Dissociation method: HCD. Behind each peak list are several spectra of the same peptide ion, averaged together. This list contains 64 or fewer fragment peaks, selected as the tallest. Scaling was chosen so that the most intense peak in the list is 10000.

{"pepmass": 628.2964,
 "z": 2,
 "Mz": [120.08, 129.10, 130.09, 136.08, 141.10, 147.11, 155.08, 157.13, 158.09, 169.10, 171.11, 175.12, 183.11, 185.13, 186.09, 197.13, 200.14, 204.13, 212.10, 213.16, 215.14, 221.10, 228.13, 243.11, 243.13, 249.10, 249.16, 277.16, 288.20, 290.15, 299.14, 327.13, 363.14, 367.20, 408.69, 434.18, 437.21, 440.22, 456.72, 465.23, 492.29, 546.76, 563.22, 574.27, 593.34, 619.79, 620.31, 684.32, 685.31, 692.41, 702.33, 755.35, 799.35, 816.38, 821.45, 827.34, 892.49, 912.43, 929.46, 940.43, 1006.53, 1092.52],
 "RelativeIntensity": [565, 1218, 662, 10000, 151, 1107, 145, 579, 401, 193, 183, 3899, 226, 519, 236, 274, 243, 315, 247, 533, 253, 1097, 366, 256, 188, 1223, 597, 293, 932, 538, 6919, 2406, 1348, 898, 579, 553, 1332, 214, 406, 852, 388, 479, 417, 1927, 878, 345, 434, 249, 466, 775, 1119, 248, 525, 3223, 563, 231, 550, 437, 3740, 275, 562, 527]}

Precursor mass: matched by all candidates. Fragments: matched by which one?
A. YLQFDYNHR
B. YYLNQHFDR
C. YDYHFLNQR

B. Matching b and y ions: 4 for A, 13 for B and 3 for C.

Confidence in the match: very strong, 99%
Peak annotations: 120.08 = F immonium, 136.08 = Y immonium, 158.09 = y1-17, 175.12 = y1, 200.14 = int(LN-28), 228.13 = int(LN), 243.11 = int(NQ), 249.16 = int(YL-28), 277.16 = int(YL), 290.15 = y2, 299.14 = a2, 327.13 = b2, 408.69 = y6(2+), 437.21 = y3, 440.22 = b3, 456.72 = y7-17(2+), 465.23 = y7(2+), 546.76 = y8(2+), 574.27 = y4, 619.79 = p-17(2+), 684.32 = y5-18, 685.31 = y5-17, 702.33 = y5, 799.35 = y6-17, 816.38 = y6, 912.43 = y7-17, 929.46 = y7, 1092.52 = y8